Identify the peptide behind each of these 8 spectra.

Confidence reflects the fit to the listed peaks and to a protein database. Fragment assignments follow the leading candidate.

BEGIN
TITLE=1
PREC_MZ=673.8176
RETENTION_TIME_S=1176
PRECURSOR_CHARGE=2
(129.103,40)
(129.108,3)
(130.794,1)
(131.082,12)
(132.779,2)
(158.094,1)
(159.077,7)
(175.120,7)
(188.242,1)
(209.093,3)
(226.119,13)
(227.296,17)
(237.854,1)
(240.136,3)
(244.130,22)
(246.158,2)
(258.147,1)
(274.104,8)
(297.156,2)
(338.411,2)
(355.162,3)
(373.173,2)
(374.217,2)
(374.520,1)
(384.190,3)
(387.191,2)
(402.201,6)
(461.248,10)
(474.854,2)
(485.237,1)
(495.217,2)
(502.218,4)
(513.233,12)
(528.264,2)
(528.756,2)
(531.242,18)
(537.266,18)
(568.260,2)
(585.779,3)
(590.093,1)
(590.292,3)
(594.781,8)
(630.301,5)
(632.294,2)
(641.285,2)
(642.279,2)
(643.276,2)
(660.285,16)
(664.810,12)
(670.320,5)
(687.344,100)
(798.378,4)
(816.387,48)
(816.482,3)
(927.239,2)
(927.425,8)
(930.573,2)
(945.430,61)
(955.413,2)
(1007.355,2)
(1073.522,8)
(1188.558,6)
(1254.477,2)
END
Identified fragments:
y1: 175.120
y2: 246.158
y3: 374.217
y4: 461.248
y5: 590.292
y6: 687.344
y7: 816.387
y8: 945.430
y9: 1073.522
y9++: 537.266
y10: 1188.558
y10++: 594.781
y11++: 630.301
b2: 159.077
b3: 274.104
b4: 402.201
b5: 531.242
b6: 660.285
y1-NH3: 158.094
y6-NH3: 670.320
y7-H2O: 798.378
y8-H2O: 927.425
y9-H2O++: 528.264
y9-NH3++: 528.756
y10-H2O++: 585.779
b4-H2O: 384.190
b5-H2O: 513.233
b6-H2O: 642.279
b9-H2O: 955.413
a2: 131.082
a6: 632.294
parent-H2O++: 664.810
int(KE-H2O): 240.136
int(DK): 244.130
int(KE): 258.147
int(DKE-H2O): 355.162
int(DKE): 373.173
int(KEE): 387.191
int(DKEE): 502.218
Top hit: SADKEEPESQAR (high)
Intensity explained: 80%
Protein match: Probable disease resistance protein At5g45510 (At5g45510, Q8VZC7)
Measured neutral mass: 1345.621 Da

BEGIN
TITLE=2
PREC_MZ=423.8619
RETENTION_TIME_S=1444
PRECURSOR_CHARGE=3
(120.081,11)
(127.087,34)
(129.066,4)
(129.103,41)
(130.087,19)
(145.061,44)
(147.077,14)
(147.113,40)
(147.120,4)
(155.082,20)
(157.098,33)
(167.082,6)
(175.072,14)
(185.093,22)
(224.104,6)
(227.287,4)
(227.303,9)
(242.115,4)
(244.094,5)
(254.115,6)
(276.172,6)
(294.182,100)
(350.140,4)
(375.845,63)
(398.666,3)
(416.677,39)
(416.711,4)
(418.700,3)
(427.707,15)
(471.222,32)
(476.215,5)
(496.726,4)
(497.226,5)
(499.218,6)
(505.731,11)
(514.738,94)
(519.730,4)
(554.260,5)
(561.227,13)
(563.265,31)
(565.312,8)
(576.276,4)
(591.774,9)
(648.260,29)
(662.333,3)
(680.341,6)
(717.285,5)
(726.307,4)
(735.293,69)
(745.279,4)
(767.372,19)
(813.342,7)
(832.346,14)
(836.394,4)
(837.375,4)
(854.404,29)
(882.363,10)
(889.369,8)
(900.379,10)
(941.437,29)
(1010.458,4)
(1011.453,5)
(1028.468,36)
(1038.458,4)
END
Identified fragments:
y1: 147.113
y2: 294.182
y4: 565.312
y5: 680.341
y6: 767.372
y7: 854.404
y7++: 427.707
y8: 941.437
y8++: 471.222
y9: 1028.468
y9++: 514.738
y10++: 563.265
y10+++: 375.845
y11++: 591.774
b2: 145.061
b3: 242.115
y1-H2O: 129.103
y1-NH3: 130.087
y2-H2O: 276.172
y5-H2O: 662.333
y7-H2O: 836.394
y7-NH3: 837.375
y7-H2O++: 418.700
y9-H2O: 1010.458
y9-H2O++: 505.731
y10-H2O++: 554.260
b3-H2O: 224.104
int(GP-CO): 127.087
int(SS-CO): 147.077
int(GP): 155.082
int(PS-CO): 157.098
int(PS-H2O): 167.082
int(SS): 175.072
int(PS): 185.093
imm. F: 120.081
y9-H2O isotope: 1011.453
Top hit: SGPSSSSDRDFK (very high)
Intensity explained: 74%
Measured neutral mass: 1268.564 Da

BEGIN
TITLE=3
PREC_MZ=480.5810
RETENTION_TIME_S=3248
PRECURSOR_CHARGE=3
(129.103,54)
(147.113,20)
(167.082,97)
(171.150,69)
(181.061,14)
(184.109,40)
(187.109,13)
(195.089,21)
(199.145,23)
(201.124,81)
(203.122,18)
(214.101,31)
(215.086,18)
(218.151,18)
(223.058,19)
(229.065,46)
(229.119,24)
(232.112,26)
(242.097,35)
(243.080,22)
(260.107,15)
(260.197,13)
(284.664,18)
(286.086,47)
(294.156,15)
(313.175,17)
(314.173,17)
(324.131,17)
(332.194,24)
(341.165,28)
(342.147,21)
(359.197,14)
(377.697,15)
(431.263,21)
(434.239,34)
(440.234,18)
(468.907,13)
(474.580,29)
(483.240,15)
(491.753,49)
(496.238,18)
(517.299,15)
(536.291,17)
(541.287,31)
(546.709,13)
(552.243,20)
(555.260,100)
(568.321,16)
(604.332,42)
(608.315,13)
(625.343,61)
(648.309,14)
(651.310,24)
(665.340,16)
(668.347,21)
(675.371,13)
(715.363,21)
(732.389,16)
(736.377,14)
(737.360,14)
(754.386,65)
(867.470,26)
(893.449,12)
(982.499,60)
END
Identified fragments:
y2: 218.151
y3: 332.194
y4: 431.263
y5: 568.321
y5++: 284.664
y6: 625.343
y6++: 313.175
y7: 754.386
y7++: 377.697
y8: 867.470
y8++: 434.239
y9: 982.499
y9++: 491.753
y10++: 541.287
b2: 260.107
y2-NH3: 201.124
y6-NH3: 608.315
y7-H2O: 736.377
y7-NH3: 737.360
y9-NH3++: 483.240
b2-H2O: 242.097
b2-NH3: 243.080
b3-H2O: 341.165
b3-NH3: 342.147
b4-H2O: 440.234
b5-H2O: 555.260
b6-H2O: 668.347
b9-H2O++: 496.238
a2: 232.112
parent-H2O+++: 474.580
int(VV-CO): 171.150
int(GH): 195.089
int(VV): 199.145
int(DI): 229.119
int(GHV): 294.156
int(VVD): 314.173
int(EGH): 324.131
Top hit: QMVVDIEGHVNKA (very high)
Intensity explained: 62%
Measured neutral mass: 1438.721 Da

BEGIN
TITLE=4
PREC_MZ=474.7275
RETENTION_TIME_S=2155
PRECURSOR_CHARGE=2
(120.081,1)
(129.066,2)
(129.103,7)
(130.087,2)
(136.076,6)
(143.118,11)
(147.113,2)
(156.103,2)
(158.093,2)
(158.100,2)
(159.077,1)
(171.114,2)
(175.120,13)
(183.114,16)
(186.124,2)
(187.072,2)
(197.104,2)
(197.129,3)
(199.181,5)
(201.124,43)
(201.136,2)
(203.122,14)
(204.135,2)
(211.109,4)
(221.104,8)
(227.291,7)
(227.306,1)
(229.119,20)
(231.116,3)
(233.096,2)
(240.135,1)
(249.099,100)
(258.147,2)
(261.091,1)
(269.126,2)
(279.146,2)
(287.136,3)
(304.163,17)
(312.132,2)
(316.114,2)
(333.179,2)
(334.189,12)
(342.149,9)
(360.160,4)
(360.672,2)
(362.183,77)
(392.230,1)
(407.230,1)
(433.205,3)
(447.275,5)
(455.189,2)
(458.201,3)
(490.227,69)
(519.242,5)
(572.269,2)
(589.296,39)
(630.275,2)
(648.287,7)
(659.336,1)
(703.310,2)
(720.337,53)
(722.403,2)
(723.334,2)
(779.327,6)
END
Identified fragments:
y1: 175.120
y2: 304.163
y3: 433.205
y4: 490.227
y5: 589.296
y6: 720.337
y6++: 360.672
b2: 229.119
b3: 360.160
y1-NH3: 158.093
y2-NH3: 287.136
y5-NH3: 572.269
y6-NH3: 703.310
b2-H2O: 211.109
b3-H2O: 342.149
a2: 201.124
int(GE-CO): 159.077
int(GE): 187.072
int(VM-CO): 203.122
int(VM): 231.116
int(GEE): 316.114
Top hit: EVMVGEER (very high)
Intensity explained: 49%
Measured neutral mass: 947.440 Da

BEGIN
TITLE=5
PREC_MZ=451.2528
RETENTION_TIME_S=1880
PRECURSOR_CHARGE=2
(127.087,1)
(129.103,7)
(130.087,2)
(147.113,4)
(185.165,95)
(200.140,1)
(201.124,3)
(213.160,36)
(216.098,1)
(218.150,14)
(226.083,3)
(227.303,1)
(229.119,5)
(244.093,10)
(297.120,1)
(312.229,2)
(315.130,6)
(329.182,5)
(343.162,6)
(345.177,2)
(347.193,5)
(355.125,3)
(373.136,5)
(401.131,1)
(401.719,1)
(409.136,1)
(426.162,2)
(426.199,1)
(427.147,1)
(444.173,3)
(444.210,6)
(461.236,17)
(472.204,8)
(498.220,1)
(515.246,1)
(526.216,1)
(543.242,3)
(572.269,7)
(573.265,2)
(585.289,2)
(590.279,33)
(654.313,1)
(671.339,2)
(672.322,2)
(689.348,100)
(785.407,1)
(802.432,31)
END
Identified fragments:
y1: 147.113
y2: 218.150
y3: 347.193
y4: 461.236
y5: 590.279
y6: 689.348
y6++: 345.177
y7: 802.432
y7++: 401.719
b2: 213.160
b3: 312.229
y1-H2O: 129.103
y1-NH3: 130.087
y2-H2O: 200.140
y2-NH3: 201.124
y3-H2O: 329.182
y4-NH3: 444.210
y5-H2O: 572.269
y6-H2O: 671.339
y6-NH3: 672.322
y7-NH3: 785.407
a2: 185.165
int(EN-CO): 216.098
int(EN-H2O): 226.083
int(VE): 229.119
int(EN): 244.093
int(NEA-H2O): 297.120
int(NEA): 315.130
int(VEN): 343.162
int(ENE-H2O): 355.125
int(ENE): 373.136
int(ENEA): 444.173
int(VENE): 472.204
Top hit: VLVENEAK (very high)
Intensity explained: 95%
Measured neutral mass: 900.491 Da

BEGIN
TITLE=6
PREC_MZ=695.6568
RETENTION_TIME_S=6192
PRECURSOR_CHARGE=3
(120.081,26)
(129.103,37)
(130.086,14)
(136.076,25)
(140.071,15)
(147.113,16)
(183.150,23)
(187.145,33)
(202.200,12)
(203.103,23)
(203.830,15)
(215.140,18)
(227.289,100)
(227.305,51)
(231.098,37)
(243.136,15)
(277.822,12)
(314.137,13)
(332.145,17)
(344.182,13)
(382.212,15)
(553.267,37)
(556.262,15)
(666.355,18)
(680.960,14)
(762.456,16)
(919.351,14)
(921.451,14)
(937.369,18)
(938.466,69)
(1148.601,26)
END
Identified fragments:
y1: 147.113
y5: 553.267
y6: 666.355
y9: 938.466
y11: 1148.601
b2: 231.098
b3: 332.145
b8: 937.369
y1-H2O: 129.103
y1-NH3: 130.086
b3-H2O: 314.137
b5-H2O: 556.262
b8-H2O: 919.351
a2: 203.103
int(TI-CO): 187.145
int(TI): 215.140
int(IE): 243.136
int(ETI): 344.182
int(PLGN): 382.212
Top hit: TETIEVC(mmts)DPLGNTLSTSMK (high)
Intensity explained: 58%
Measured neutral mass: 2083.949 Da

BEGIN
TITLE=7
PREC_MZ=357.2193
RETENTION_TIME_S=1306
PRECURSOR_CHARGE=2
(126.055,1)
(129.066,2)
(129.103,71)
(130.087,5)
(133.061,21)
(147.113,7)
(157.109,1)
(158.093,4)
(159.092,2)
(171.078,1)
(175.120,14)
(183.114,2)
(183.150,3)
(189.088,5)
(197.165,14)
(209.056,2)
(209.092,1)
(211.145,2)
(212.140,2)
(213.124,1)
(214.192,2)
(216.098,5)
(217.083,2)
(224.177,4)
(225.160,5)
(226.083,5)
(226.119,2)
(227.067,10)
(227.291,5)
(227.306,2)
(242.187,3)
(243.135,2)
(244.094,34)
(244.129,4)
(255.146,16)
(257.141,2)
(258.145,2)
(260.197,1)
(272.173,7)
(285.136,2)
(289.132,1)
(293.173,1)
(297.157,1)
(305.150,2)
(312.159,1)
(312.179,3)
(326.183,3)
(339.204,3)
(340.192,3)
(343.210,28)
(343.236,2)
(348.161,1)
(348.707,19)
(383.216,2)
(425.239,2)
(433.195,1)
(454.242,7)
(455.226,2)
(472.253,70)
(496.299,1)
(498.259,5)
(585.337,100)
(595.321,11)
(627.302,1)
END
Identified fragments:
y1: 147.113
y2: 260.197
y6: 585.337
y6++: 293.173
b5: 454.242
y1-H2O: 129.103
y1-NH3: 130.087
y2-H2O: 242.187
b3-NH3: 226.119
parent-NH3++: 348.707
Top hit: KGGPNLK (high)
Intensity explained: 40%
Measured neutral mass: 712.424 Da

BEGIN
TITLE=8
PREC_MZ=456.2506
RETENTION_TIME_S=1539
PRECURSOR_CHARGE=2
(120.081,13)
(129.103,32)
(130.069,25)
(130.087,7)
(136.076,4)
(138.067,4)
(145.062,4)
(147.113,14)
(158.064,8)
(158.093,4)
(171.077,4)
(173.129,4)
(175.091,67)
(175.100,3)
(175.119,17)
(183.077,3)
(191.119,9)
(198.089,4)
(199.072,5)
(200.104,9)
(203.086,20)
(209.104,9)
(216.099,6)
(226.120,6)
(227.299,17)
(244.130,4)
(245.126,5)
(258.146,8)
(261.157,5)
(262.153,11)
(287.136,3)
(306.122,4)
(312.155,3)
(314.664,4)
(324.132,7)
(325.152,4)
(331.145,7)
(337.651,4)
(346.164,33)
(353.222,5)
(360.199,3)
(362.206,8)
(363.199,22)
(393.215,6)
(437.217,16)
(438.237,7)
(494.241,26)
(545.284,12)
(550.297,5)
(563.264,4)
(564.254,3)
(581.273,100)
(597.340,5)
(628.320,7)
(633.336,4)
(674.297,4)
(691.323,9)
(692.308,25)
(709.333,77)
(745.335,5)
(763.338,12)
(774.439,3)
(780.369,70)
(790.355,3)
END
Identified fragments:
y1: 147.113
y2: 261.157
y3: 362.206
y7: 774.439
b2: 209.104
b3: 324.132
b4: 437.217
b5: 550.297
y1-H2O: 129.103
y1-NH3: 130.087
y2-NH3: 244.130
b3-H2O: 306.122
b6-H2O: 633.336
Top hit: HADLITNK (high)
Intensity explained: 14%
Measured neutral mass: 910.487 Da

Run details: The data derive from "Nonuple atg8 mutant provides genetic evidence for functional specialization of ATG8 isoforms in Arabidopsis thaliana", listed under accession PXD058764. Sample: Arabidopsis thaliana. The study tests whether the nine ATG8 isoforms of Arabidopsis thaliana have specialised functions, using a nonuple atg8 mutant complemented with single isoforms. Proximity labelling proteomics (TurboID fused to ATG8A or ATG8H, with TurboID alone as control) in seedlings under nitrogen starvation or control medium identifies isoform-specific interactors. Sample conditions: strain: Col-0; material: seedlings, 7-day-old; extract: streptavidin pull-down of biotinylated proteins, on-bead trypsin digest. The digesting enzyme was trypsin. Instrument and fragmentation method: Orbitrap Exploris 480, HCD.